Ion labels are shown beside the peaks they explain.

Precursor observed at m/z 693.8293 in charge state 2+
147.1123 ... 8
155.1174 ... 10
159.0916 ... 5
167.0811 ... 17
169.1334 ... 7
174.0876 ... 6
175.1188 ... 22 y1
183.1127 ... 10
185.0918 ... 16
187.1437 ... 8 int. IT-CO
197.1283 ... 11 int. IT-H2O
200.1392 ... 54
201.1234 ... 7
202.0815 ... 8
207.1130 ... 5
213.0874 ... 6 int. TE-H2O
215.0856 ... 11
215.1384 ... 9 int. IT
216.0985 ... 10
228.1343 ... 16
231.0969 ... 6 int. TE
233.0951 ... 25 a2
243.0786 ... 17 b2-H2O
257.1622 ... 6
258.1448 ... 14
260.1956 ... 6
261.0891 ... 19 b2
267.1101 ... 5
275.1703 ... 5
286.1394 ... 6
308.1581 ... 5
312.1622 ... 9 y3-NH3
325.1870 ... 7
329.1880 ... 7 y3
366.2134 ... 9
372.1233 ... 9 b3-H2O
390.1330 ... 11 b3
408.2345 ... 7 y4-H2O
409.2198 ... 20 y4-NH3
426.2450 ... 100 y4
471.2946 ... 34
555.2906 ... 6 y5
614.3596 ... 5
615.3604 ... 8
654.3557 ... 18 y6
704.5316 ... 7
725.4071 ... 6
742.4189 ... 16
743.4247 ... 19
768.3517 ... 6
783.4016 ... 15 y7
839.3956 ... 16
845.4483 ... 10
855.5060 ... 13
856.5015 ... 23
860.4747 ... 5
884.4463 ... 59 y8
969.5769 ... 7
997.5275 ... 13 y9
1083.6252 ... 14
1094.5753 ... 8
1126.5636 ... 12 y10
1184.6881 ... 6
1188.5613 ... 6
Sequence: EMEITEVEPPGR (99%)
Formula: C58H95N15O22S
Calculated monoisotopic mass: 1385.6497 Da
Explained intensity: 47%
Protein match: Bromodomain-containing protein 7 (BRD7, Q9NPI1)
Location: 498-509
Residues the ladder does not order: E1-M2, P10-G11

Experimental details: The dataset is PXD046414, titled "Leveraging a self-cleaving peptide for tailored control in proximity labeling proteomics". This one is from Homo sapiens. Experimental condition: material: cells; extract: streptavidin pull-down of biotinylated proteins. The digest was prepared with trypsin. The data come from Q Exactive HF. The software merged each recognised isotope cluster into one peak at charge 1.